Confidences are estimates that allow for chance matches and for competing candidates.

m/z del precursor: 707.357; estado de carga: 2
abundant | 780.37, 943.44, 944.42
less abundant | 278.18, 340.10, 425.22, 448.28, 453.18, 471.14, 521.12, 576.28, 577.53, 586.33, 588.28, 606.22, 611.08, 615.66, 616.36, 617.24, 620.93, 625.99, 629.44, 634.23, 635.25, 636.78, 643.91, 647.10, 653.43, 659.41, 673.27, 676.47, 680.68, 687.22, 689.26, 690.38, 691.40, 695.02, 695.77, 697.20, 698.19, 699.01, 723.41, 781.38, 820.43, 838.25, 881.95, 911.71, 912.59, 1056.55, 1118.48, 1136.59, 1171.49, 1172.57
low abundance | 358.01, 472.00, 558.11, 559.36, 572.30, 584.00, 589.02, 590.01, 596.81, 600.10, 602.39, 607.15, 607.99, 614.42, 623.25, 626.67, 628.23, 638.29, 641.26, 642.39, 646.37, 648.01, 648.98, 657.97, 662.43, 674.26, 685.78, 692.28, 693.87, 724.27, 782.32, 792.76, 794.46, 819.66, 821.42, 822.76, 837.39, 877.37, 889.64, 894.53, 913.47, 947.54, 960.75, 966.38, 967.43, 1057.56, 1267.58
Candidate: EIDLYGFQGLMK
How sure: 99%
Other contenders: -
Modified residues: none; Elemental formula: C65H100N14O19S; Theoretical neutral mass: 1412.7010 Da; Share of listed intensity explained: 54%; Backbone bonds with an ion: 8 of 11; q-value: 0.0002; Source protein: 2-carboxy-D-arabinitol-1-phosphatase (KP509_26G038700, A0A8T2RLU1); Position in protein: 239-250; Taxon: Ceratopteris richardii; Observed mass: 1412.699 Da
Peak identities: y2 (278.18), b3-H2O (340.10), y4 (448.28), b4-H2O (453.18), b4 (471.14), y5 (576.28), a5 (606.22), b5-H2O (616.36), b5-H2O isotope (617.24), b5 (634.23), b5 isotope (635.25), b6-H2O (673.27), b6-H2O isotope (674.26), p-H2O++ (698.19), y6 (723.41), y6 isotope (724.27), y7 (780.37), y7 isotope (781.38), b7-H2O (820.43), b7-H2O isotope (821.42), y8 (943.44), y8 isotope (944.42), b8 (966.38), y9 (1056.55), y9 isotope (1057.56), b10-H2O (1118.48), b10 (1136.59), y10 (1171.49), y10 isotope (1172.57)

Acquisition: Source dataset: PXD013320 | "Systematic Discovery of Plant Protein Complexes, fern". This one is from Ceratopteris richardii. Experimental condition: run type: fraction series; material: frond extract; extract: native extract, size exclusion chromatography. Enzymatic digestion was performed using trypsin. The mass spectrometer used for acquisition was Orbitrap Fusion. Fragment tolerance: 0.5 m/z.